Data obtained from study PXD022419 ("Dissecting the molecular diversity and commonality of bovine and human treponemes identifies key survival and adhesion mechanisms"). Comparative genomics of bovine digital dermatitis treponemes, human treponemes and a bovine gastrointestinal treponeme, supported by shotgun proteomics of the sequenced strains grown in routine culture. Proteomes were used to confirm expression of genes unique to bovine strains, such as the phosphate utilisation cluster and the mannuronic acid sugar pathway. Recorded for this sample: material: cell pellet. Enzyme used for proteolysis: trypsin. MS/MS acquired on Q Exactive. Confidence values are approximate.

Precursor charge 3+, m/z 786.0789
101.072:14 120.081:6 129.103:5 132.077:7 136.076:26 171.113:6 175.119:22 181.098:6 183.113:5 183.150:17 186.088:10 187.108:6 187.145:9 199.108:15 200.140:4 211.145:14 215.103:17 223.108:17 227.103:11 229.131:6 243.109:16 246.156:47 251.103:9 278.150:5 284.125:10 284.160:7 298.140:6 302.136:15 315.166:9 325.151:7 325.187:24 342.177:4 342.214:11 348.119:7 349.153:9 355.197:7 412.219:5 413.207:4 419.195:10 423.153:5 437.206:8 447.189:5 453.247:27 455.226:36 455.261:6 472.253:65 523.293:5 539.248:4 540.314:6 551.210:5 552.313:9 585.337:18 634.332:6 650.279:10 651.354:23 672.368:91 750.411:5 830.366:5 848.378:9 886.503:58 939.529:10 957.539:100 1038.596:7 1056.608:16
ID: VDSYGQPTPLNQVATISIPEAR (confidence 99%)
Elemental formula: C103H166N28O35; Monoisotopic mass: 2355.2070 Da; Error: +3.3 ppm; Share of listed intensity explained: 83%; Backbone bonds with an ion: 12 of 21; Order not shown by the fragments: V1-D2, Y4-Q6, P7-T8, P9-Q12, T15-I16, P19-E20
Interpreted peaks:
101.072 14 Q immonium
120.081 6 ?
129.103 5 ?
132.077 7 ?
136.076 26 Y immonium
171.113 6 int VA
175.119 22 y1
181.098 6 int PT-H2O
183.113 5 ?
183.150 17 int PL-CO
186.088 10 int GQ
187.108 6 a2
187.145 9 ?
199.108 15 int PT
200.140 4 ?
211.145 14 int PL
215.103 17 b2
223.108 17 int SY-CO
227.103 11 int PE
229.131 6 y2-NH3
243.109 16 int NQ
246.156 47 y2
251.103 9 int SY
278.150 5 ?
284.125 10 b3-H2O
284.160 7 ?
298.140 6 int PEA
302.136 15 b3
315.166 9 ?
325.151 7 ?
325.187 24 int PLN
342.177 4 int NQV
342.214 11 ?
348.119 7 ?
349.153 9 int YGQ
355.197 7 ?
412.219 5 ?
413.207 4 ?
419.195 10 ?
423.153 5 int DSYG
437.206 8 ?
447.189 5 b4-H2O
453.247 27 int PLNQ
455.226 36 y4-NH3
455.261 6 int LNQV
472.253 65 y4
523.293 5 ?
539.248 4 ?
540.314 6 ?
551.210 5 ?
552.313 9 int PLNQV
585.337 18 y5
634.332 6 ?
650.279 10 b6
651.354 23 ?
672.368 91 y6
750.411 5 ?
830.366 5 b8-H2O
848.378 9 b8
886.503 58 y8
939.529 10 y9-H2O
957.539 100 y9
1038.596 7 y10-H2O
1056.608 16 y10